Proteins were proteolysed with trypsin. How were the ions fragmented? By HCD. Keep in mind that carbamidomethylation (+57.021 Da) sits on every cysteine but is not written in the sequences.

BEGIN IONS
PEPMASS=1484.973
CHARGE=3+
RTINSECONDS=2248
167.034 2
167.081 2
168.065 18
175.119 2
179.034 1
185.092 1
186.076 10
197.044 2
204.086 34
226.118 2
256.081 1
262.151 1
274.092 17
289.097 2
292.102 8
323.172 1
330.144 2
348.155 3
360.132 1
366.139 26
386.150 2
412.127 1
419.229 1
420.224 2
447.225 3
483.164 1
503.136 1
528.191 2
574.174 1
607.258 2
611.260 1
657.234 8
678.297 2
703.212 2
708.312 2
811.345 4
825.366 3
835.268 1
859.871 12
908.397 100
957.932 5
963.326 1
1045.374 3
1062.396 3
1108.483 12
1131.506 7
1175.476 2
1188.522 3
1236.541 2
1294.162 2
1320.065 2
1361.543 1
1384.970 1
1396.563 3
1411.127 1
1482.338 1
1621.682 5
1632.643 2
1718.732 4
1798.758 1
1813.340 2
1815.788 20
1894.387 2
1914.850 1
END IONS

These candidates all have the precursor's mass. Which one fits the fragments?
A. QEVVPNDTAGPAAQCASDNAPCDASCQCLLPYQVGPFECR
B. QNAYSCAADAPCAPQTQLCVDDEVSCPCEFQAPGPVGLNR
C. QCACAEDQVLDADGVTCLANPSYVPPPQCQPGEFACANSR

Answer C: QCACAEDQVLDADGVTCLANPSYVPPPQCQPGEFACANSR.

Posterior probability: 99%
Peak annotations: 908.40 = y16++ | 1815.79 = y16 | 1108.48 = y10 | 859.87 = y15++ | 1131.51 = y20++ | 957.93 = y17++ | 1621.68 = y14 | 1718.73 = y15 | 811.35 = y14++ | 825.37 = y7 | 1396.56 = y12 | 1045.37 = b9-NH3 | 447.23 = y4 | 1188.52 = y21++ | 1062.40 = b9 | 348.16 = internal PSY | 708.31 = internal PPPQCQ | 226.12 = internal PQ | 1175.48 = b10 | 175.12 = y1 | 330.14 = internal PSY-H2O | 1236.54 = y11 | 167.08 = internal PS-H2O | 678.30 = y6 | 607.26 = y5 | 386.15 = internal PQC | 420.22 = internal PPPQ | 703.21 = b6-NH3 | 289.10 = b2 | 1361.54 = b12 | 1914.85 = y17 | 185.09 = internal PS | 611.26 = internal PPQCQ | 574.17 = b5-NH3 | 262.15 = y2 | 503.14 = b4-NH3 | 1411.13 = y25++ | 1798.76 = y16-NH3 | 360.13 = b3 | 835.27 = b7 | 963.33 = b8 | 323.17 = internal PPQ